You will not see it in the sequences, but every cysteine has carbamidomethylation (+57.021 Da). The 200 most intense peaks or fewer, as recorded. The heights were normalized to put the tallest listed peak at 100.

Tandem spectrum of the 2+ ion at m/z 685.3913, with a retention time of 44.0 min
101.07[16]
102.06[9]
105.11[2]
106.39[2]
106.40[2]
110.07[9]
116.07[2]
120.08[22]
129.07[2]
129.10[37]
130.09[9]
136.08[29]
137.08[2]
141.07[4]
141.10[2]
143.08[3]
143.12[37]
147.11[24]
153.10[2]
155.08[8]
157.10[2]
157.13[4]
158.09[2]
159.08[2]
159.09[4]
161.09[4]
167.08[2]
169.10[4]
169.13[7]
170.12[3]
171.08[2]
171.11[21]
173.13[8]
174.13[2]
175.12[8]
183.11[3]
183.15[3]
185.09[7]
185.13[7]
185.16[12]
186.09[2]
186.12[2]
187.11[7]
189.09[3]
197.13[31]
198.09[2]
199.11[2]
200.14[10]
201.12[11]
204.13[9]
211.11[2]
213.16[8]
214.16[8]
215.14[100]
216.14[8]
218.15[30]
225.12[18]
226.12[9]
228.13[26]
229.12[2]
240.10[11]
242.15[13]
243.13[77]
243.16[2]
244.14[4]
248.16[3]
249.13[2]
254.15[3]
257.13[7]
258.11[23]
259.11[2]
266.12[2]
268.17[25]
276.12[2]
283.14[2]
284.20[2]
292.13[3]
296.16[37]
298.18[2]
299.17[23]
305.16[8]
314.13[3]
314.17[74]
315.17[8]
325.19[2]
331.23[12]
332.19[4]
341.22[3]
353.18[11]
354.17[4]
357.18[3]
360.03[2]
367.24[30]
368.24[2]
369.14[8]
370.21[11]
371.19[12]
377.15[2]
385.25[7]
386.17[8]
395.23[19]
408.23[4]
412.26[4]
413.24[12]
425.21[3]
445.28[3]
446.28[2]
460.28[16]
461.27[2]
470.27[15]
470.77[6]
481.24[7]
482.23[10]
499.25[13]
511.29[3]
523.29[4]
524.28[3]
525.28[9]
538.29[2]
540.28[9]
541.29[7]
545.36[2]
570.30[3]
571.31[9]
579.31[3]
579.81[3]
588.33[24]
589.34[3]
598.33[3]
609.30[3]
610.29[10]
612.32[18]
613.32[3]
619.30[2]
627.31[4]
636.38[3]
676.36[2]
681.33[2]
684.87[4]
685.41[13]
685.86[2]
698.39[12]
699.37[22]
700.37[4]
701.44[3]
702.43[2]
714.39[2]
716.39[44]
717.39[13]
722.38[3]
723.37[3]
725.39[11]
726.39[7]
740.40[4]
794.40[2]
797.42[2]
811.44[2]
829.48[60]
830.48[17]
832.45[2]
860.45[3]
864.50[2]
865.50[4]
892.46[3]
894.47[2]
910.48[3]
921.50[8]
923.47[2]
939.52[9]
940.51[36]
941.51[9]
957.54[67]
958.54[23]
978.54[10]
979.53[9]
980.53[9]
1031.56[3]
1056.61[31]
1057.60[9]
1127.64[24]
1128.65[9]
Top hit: ELAVQIQQEIAK
Certainty: 0.99
Next best: none
Modifications: none
Molecular formula: C60H104N16O20
Monoisotopic mass: 1368.7613 Da
Error: +4.9 ppm
Bonds covered: 10 of 11
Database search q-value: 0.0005
Taxon: Verticillium dahliae
Precursor neutral mass: 1368.768 Da
Order not shown by the fragments: E1-L2
Fragment matches:
* 147.11 = y1
* 218.15 = y2
* 331.23 = y3
* 460.28 = y4
* 588.33 = y5
* 716.39 = y6
* 829.48 = y7
* 957.54 = y8
* 1056.61 = y9
* 1127.64 = y10
* 243.13 = b2
* 314.17 = b3
* 413.24 = b4
* 129.10 = y1-H2O
* 130.09 = y1-NH3
* 200.14 = y2-H2O
* 201.12 = y2-NH3
* 571.31 = y5-NH3
* 698.39 = y6-H2O
* 699.37 = y6-NH3
* 939.52 = y8-H2O
* 940.51 = y8-NH3
* 470.27 = y8-H2O++
* 225.12 = b2-H2O
* 296.16 = b3-H2O
* 395.23 = b4-H2O
* 523.29 = b5-H2O
* 524.28 = b5-NH3
* 636.38 = b6-H2O
* 102.06 = a1
* 215.14 = a2
* 385.25 = a4
* 143.12 = internal AV-CO
* 157.13 = internal LA-CO
* 171.11 = internal AV
* 185.13 = internal LA
* 214.16 = internal QI-CO
* 228.13 = internal VQ
* 240.10 = internal QE-H2O
* 242.15 = internal QI
* 257.13 = internal QQ
* 258.11 = internal QE
* 284.20 = internal LAV
* 299.17 = internal AVQ
* 341.22 = internal VQI
* 353.18 = internal QEI-H2O
* 370.21 = internal QIQ
* 371.19 = internal QEI
* 386.17 = internal QQE
* 412.26 = internal LAVQ
* 499.25 = internal IQQE
* 101.07 = Q immonium
* 216.14 = a2 isotope
* 244.14 = b2 isotope
* 259.11 = internal QE isotope
* 470.77 = y8-H2O++ isotope
* 589.34 = y5 isotope
* 700.37 = y6-NH3 isotope
* 717.39 = y6 isotope
* 830.48 = y7 isotope
* 941.51 = y8-NH3 isotope
* 958.54 = y8 isotope
* 1128.65 = y10 isotope

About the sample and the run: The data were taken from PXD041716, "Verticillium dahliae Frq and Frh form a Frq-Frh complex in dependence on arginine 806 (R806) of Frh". The sample analysed here came from Verticillium dahliae JR2. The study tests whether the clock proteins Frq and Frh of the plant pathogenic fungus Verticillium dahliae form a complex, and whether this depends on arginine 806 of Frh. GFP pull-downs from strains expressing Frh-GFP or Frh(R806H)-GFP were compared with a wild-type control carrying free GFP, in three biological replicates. Conditions of this sample: strain: JR2; material: mycelium; medium: simulated xylem medium (liquid); time: 2 days. Digested with trypsin. Tandem mass spectra were obtained on Q Exactive HF by means of HCD fragmentation.